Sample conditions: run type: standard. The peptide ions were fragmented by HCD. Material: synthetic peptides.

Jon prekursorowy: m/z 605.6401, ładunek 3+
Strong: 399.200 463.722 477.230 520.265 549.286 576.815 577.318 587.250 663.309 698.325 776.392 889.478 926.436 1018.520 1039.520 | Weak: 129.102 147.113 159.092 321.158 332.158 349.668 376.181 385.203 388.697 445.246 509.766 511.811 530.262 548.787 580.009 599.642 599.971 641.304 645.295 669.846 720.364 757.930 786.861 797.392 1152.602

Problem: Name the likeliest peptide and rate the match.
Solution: {"HVEFQGVEILWTGGDK": "near certain"}

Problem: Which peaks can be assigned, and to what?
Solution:
y1 +K: 147.113
y4 +GGD: 376.181
y5 +T: 477.230
y6 +W: 663.309
y6++: 332.158
y7 +L: 776.392
y7++: 388.697
y8 +I: 889.478
y8++: 445.246
y9 +E: 1018.520
y9++: 509.766
b5: 641.304
b5++: 321.158
b6 +G: 698.325
b6++: 349.668
b7 +V: 797.392
b7++: 399.200
b8 +E: 926.436
b8++: 463.722
b9 +I: 1039.520
b9++: 520.265
b10 +L: 1152.602
b11++ +W: 669.846
b12++ +T: 720.364
y1-H2O: 129.102
y6-H2O: 645.295
prec-H2O+++: 599.642
Imm-W: 159.092
prec-H2O+++ M+1: 599.971